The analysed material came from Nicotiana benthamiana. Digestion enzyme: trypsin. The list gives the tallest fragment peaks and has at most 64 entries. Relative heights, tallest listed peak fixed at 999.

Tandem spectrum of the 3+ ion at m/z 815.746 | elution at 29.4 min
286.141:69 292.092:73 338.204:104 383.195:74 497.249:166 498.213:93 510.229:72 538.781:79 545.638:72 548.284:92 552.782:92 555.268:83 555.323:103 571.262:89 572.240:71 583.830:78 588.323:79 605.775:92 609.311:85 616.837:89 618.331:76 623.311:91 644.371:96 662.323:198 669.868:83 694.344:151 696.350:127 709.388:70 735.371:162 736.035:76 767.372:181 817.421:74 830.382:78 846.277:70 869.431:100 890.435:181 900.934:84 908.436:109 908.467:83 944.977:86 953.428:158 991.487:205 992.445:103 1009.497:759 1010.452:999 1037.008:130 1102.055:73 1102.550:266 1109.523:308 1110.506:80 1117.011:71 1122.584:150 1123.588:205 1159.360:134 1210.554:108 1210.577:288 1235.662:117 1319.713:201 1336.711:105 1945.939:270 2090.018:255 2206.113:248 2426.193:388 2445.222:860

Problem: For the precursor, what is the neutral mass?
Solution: Take the m/z, subtract 1.00728, multiply what remains by 3, and you get 2444.216 Da.

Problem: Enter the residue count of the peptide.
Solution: A total of 23 residues.

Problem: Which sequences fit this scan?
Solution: ELLGSGHDVTILTVGEESSDKMK
ID confidence: secure, 99%

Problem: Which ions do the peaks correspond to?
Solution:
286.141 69 internal VGE
292.092 73 none
338.204 104 b3-H2O
383.195 74 none
497.249 166 none
498.213 93 none
510.229 72 none
538.781 79 none
545.638 72 none
548.284 92 none
552.782 92 b11-H2O(2+)
555.268 83 y10(2+)
555.323 103 none
571.262 89 none
572.240 71 none
583.830 78 none
588.323 79 none
605.775 92 y11(2+)
609.311 85 none
616.837 89 none
618.331 76 b12(2+)
623.311 91 none
644.371 96 none
662.323 198 y12(2+)
669.868 83 none
694.344 151 b7
696.350 127 none
709.388 70 b14-H2O(2+)
735.371 162 none
736.035 76 none
767.372 181 none
817.421 74 none
830.382 78 none
846.277 70 none
869.431 100 none
890.435 181 b9-H2O
900.934 84 none
908.436 109 b9
908.467 83 none
944.977 86 y17(2+)
953.428 158 y8
991.487 205 b10-H2O
992.445 103 y9-H2O
1009.497 759 b10
1010.452 999 y9
1037.008 130 y20-NH3(2+)
1102.055 73 y21(2+)
1102.550 266 none
1109.523 308 y10
1110.506 80 none
1117.011 71 none
1122.584 150 b11
1123.588 205 b11 isotope
1159.360 134 none
1210.554 108 y11
1210.577 288 none
1235.662 117 b12
1319.713 201 none
1336.711 105 b13
1945.939 270 y18
2090.018 255 y20
2206.113 248 none
2426.193 388 none
2445.222 860 prec

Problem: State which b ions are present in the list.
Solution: b7, b9, b10, b11, b12 and b13.

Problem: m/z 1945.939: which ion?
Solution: Assignment for m/z 1945.939: y18, i.e. the last 18 residues (GHDVTILTVGEESSDKMK), charge 1+.

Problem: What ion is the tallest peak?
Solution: For m/z 1010.452, the assignment is y9: the last 9 residues (GEESSDKMK), charge 1+.